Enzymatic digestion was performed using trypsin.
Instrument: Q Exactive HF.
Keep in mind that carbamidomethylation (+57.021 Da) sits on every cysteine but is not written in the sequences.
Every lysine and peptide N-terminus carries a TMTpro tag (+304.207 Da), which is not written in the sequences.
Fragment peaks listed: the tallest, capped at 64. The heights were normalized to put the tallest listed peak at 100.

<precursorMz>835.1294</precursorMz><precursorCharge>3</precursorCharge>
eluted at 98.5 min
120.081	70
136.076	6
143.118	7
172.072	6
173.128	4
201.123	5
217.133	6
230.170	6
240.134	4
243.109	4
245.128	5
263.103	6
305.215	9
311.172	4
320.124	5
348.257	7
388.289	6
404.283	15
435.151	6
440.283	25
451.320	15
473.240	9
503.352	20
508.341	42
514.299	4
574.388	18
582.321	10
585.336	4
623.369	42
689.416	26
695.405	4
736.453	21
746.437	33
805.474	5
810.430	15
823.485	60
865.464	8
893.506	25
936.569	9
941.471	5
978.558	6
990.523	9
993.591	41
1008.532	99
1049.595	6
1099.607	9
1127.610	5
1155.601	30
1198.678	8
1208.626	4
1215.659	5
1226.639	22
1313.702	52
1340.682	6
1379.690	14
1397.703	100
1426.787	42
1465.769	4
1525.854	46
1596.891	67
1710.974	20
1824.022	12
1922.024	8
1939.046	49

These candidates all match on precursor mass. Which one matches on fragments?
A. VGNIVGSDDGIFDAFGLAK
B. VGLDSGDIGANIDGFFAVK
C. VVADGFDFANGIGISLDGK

Candidate C. Number of matched b and y ions: 2 for A, 4 for B and 18 for C.

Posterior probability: 99%
Peak identities: 120.081 = imm. F; 172.072 = NG internal; 173.128 = IS-CO internal; 201.123 = IS internal; 243.109 = ANG internal; 263.103 = FD internal; 305.215 = tag ion; 320.124 = DGF internal; 404.283 = b1; 435.151 = DGFD internal; 451.320 = y1; 503.352 = b2; 508.341 = y2; 574.388 = b3; 623.369 = y3; 689.416 = b4; 736.453 = y4; 746.437 = b5; 805.474 = y5-H2O; 823.485 = y5; 893.506 = b6; 936.569 = y6; 990.523 = b7-H2O; 993.591 = y7; 1008.532 = b7; 1127.610 = a8; 1155.601 = b8; 1208.626 = b9-H2O; 1226.639 = b9; 1340.682 = b10; 1379.690 = b11-H2O; 1397.703 = b11